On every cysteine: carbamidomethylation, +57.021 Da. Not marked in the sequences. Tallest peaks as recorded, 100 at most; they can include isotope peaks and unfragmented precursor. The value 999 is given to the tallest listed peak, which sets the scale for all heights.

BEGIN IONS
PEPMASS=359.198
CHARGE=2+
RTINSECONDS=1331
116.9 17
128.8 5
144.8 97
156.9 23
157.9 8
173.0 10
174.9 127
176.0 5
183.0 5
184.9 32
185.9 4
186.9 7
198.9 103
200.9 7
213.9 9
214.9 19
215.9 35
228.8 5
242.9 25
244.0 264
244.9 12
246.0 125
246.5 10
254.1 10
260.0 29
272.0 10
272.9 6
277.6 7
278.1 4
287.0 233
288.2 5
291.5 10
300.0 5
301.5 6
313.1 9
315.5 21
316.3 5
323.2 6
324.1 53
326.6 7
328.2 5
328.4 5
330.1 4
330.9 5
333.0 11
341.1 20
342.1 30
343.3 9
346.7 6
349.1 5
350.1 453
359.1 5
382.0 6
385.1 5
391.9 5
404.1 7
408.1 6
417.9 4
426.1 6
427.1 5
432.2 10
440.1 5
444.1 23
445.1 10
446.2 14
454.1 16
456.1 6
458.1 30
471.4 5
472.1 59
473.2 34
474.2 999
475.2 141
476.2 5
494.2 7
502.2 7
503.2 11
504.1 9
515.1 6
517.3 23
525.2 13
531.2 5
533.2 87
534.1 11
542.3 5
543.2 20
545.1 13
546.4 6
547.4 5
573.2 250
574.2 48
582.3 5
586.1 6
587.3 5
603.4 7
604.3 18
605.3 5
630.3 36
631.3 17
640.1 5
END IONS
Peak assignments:
  474.2 y4+
  350.1 prec-H2O++
  244.0 b3+
  573.2 y5+
  287.0 y5++
  475.2 y4+ 13C
  174.9 y1+
  246.0 y2+
  144.8 b2+
  472.1 b5+
  574.2 y5+ 13C
  630.3 y6+
  215.9 a3+
  342.1 y3-NH3+
  444.1 a5+
  156.9 y1-H2O+
  315.5 y6++
  543.2 b6+
  631.3 y6+ 13C
Peptide: SGVDLAR
Posterior probability: 0.90
Competing matches: none
Modified residues: none | Calculated mass: 716.3817 Da | Explained intensity: 76% | Backbone bonds with an ion: 5 of 6 | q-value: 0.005 | Precursor neutral mass: 716.381 Da | Order not shown by the fragments: D4-L5

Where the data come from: The sample was sourced from Rhizobium cf. leguminosarum. The sample: material: whole cell lysate; treatment: sulfoquinovose. The protease here was trypsin. Mass spectrometer: LTQ Orbitrap Elite. Fragmentation method: CID. Fragment m/z values are accurate only to about 0.5.